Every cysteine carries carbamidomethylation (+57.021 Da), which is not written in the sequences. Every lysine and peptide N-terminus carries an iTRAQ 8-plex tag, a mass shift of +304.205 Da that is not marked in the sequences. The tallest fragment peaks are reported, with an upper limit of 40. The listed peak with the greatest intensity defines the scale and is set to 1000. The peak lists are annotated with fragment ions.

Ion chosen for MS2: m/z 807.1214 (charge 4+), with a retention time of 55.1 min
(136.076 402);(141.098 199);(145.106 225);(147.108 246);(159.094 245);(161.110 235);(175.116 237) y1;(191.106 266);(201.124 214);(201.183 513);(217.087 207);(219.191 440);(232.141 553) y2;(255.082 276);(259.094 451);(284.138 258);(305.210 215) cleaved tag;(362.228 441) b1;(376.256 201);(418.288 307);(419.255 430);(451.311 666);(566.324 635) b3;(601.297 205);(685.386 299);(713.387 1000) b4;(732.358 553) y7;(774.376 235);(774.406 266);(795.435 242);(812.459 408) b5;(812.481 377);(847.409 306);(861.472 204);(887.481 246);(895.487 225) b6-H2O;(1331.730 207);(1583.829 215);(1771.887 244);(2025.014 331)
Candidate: GFGFVTM[Oxidation]SSETDMNDAIAALDGQSLDGR, 0.50 or GFGFVTMSSETDM[Oxidation]NDAIAALDGQSLDGR, 0.40
Protein: RRM domain-containing protein (Ahy_B01g054087, A0A445AT93)
Position in protein: 273-300
Measured neutral mass: 3224.456 Da

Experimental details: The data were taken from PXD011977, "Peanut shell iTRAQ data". The origin of the sample is Arachis hypogaea. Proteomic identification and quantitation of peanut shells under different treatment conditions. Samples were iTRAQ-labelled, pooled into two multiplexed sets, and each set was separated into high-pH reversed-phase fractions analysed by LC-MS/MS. Sample conditions: run type: fraction series; material: shell; extract: high-pH reversed-phase peptide fraction; itraq channels: mixed treatment conditions. The enzyme used for digestion was trypsin. Instrument of acquisition: TripleTOF 5600.